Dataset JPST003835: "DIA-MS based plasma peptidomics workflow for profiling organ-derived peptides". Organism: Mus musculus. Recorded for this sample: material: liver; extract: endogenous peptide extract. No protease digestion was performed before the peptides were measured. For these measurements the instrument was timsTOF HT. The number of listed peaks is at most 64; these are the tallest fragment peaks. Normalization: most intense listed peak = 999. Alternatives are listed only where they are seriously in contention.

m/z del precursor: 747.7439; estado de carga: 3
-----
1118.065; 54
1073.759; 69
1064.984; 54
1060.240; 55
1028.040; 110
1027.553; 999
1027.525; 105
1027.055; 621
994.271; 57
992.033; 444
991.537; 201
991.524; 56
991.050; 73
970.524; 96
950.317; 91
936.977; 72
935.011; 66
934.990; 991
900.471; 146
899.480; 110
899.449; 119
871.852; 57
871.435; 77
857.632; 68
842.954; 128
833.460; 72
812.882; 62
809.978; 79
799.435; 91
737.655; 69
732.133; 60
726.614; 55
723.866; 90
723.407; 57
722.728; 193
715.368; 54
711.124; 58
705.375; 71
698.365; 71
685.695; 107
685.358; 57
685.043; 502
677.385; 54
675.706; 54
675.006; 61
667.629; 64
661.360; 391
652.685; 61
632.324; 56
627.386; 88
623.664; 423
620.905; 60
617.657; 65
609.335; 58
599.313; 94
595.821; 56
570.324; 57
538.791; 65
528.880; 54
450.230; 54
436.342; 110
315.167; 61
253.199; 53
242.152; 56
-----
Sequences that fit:
#1 SVQKALDLDPSKTNVSGGAIALG - strong, 90%
PTMs: none
Calculated monoisotopic mass: 2240.2012 Da
Mass error: +3.9 ppm
Backbone bonds with an ion: 7 of 22
Protein's organism: Mus musculus
Precursor neutral mass: 2240.210 Da
Peaks accounted for:
242.152  y3-H2O
315.167  b3
627.386  b6
685.358  y15-NH3^2+
899.480  b18^2+
934.990  b19^2+
970.524  b9
991.537  b20^2+
992.033  b20^2+ isotope
1027.055  b21^2+
1027.553  b21^2+ isotope